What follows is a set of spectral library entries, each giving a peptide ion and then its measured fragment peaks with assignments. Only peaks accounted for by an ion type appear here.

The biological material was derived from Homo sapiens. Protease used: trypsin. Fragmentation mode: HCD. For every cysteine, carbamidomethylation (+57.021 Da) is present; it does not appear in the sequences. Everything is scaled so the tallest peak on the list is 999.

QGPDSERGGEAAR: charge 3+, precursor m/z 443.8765
101.0713: 53 <a(1)>
102.0557: 14 <immonium E>
112.0875: 12 <immonium R-NH3>
158.0923: 38 <a(2)>
168.0766: 91 <b(2)-H2O>
169.0607: 64 <b(2)-NH3>
175.1190: 51 <y(1)>
185.0924: 12 <int PD-CO>
186.0875: 35 <b(2)>
213.0868: 36 <int PD>
229.1299: 11 <y(2)-NH3>
266.1132: 70 <b(3)-NH3>
300.1189: 11 <int PDS>
317.1926: 51 <y(3)>
358.6931: 83 <y(7)^2+>
376.6704: 15 <b(7)-H2O^2+>
380.1564: 52 <b(4)-H2O>
381.1400: 25 <b(4)-NH3>
382.1825: 310 <y(11)^3+>
401.1909: 11 <y(12)^3+>
414.2101: 23 <y(8)-H2O^2+>
423.2144: 158 <y(8)^2+>
437.8726: 999 <precursor-H2O^3+>
446.2363: 14 <y(4)>
457.7270: 24 <y(9)-H2O^2+>
466.7306: 555 <y(9)^2+>
468.1713: 19 <b(5)-NH3>
498.2167: 17 <b(10)-H2O^2+>
503.2555: 12 <y(5)>
515.2383: 96 <y(10)-H2O^2+>
524.2440: 298 <y(10)^2+>
533.7299: 14 <b(11)-H2O^2+>
560.2780: 45 <y(6)>
563.7635: 26 <y(11)-H2O^2+>
572.7705: 355 <y(11)^2+>
601.2814: 180 <y(12)^2+>
Estimated probability: 0.99